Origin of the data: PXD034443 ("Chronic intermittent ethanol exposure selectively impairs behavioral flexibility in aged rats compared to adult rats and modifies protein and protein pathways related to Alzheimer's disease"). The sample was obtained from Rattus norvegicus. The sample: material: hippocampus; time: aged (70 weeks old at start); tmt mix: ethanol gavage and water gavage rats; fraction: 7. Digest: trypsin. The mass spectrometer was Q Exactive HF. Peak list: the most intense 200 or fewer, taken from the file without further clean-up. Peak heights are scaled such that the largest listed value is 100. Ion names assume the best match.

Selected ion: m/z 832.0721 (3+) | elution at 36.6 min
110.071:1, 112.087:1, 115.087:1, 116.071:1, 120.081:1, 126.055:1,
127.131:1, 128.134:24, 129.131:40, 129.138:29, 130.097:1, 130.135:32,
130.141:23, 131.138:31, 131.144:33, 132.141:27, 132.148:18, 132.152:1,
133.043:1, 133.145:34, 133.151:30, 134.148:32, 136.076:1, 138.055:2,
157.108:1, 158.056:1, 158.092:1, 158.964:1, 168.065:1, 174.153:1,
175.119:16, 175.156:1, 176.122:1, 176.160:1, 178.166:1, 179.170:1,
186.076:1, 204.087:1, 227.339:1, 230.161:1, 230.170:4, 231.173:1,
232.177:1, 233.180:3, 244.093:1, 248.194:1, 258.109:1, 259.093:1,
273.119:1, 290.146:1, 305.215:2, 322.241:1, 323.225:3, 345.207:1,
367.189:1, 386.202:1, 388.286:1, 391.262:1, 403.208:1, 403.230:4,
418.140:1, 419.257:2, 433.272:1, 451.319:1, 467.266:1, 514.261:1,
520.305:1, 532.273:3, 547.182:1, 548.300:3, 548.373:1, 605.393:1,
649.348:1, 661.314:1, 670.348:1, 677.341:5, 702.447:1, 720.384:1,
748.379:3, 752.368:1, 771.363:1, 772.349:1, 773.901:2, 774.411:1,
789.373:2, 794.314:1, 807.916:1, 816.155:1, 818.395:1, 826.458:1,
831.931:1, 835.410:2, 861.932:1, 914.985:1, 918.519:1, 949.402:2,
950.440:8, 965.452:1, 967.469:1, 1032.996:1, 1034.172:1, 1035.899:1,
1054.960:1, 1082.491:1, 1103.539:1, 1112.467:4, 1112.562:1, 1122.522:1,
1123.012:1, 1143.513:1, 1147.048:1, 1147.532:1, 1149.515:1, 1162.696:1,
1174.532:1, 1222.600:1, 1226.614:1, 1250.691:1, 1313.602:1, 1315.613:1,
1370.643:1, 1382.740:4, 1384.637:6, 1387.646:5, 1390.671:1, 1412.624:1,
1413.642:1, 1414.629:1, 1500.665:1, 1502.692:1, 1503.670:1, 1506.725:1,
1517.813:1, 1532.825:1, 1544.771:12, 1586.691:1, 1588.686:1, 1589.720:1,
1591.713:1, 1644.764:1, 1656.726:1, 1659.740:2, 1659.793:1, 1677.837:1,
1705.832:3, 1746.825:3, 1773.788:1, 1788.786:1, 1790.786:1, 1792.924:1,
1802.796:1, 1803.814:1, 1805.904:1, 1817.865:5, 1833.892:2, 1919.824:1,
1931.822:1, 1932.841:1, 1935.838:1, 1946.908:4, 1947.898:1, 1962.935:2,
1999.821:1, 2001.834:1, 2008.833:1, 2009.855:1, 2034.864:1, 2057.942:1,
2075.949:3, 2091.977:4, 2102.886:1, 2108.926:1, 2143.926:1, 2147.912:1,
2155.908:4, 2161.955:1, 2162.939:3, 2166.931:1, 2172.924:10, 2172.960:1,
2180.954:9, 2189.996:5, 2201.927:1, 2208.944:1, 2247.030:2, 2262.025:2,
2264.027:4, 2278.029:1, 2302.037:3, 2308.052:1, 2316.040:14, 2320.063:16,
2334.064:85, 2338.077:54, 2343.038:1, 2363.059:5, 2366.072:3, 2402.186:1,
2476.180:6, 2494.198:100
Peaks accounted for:
175.119: y1 +R
290.146: y2 +D
403.230: y3 +L
532.273: y4 +E
661.314: y5 +E
789.373: y6 +Q
949.402: y7 +C(cam)
1112.467: y8 +Y
1544.771: y9 +K(tmtpro)
1659.793: y10 +D
1746.825: y11 +S
1817.865: y12 +A
1946.908: y13 +E
2075.949: y14 +E
419.257: b1 +(tmtpro)-N
548.300: b2 +E
677.341: b3 +E
748.379: b4 +A
835.410: b5 +S
950.440: b6 +D
1382.740: b7 +K(tmtpro)
1705.832: b9 +YC(cam)
1833.892: b10 +Q
1962.935: b11 +E
2091.977: b12 +E
157.108: y1-H2O
158.092: y1-NH3
273.119: y2-NH3
386.202: y3-NH3
514.261: y4-H2O
771.363: y6-H2O
772.349: y6-NH3
965.452: y13-NH3²⁺
2057.942: y14-H2O
391.262: a1
520.305: a2
649.348: a3
720.384: a4
1677.837: a9
1805.904: a10
2494.198: precursor
418.140: C(cam)QE internal
547.182: C(cam)QEE internal
112.087: imm(R-NH3)
133.043: imm(C(cam))
136.076: imm(Y)
305.215: cleaved tag
127.131: tag reporter
128.134: tag reporter
129.131: tag reporter
129.138: tag reporter
130.135: tag reporter
130.141: tag reporter
131.138: tag reporter
131.144: tag reporter
132.141: tag reporter
132.148: tag reporter
132.152: tag reporter
133.145: tag reporter
133.151: tag reporter
134.148: tag reporter
176.122: y1 M+1
1947.898: y13 M+1
Peptide call: (tmtpro)-NEEASDK(tmtpro)YC(cam)QEELDR [99%]
Mods: a TMTpro tag on the N-terminus, a TMTpro tag on K7 and carbamidomethylation on C9; Monoisotopic mass: 2493.1939 Da; Error: +0.2 ppm; Explained intensity: 65%; Bond coverage: 14 of 14; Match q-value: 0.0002; Order taken from the database: none